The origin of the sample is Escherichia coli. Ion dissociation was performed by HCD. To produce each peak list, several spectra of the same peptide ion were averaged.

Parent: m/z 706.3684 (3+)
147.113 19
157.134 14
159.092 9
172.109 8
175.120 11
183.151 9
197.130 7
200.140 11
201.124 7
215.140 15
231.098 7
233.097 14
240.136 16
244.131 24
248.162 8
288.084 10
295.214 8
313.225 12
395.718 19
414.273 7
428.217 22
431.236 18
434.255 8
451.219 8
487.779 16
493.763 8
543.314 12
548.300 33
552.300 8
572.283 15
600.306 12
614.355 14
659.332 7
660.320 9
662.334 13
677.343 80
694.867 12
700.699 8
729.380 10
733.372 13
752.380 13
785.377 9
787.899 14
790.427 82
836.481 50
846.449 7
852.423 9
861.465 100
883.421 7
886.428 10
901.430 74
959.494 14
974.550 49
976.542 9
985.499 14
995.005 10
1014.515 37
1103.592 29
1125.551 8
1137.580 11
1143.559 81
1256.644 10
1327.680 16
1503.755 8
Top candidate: KALTEAN(+0.98)GDIELAIENMRK
Probability: 99%
Elemental formula: C89H153N25O32S
Explained intensity: 78%
Organism: Escherichia coli
Identified fragments: 147.113: y1, 197.130: internal-LT-H2O, 200.140: b2, 215.140: internal-LT, 231.098: internal-TE, 288.084: internal-N(+0.98)GD, 295.214: b3-H2O, 313.225: b3, 395.718: y6++, 414.273: b4, 428.217: internal-AIEN, 431.236: y7++, 434.255: y3, 451.219: b9++, 487.779: y8++, 543.314: b5, 548.300: y4, 552.300: y9++, 572.283: b11++, 614.355: b6, 659.332: y5-H2O, 660.320: y5-NH3, 677.343: y5, 694.867: y12++, 700.699: p-NH3+++, 729.380: b7, 752.380: y13++, 787.899: y14++, 790.427: y6, 852.423: y15++, 861.465: y7, 883.421: b9-H2O, 901.430: b9, 959.494: y17++, 974.550: y8, 995.005: y18++, 1014.515: b10, 1103.592: y9, 1125.551: b11-H2O, 1143.559: b11, 1256.644: b12, 1327.680: b13, 1503.755: y13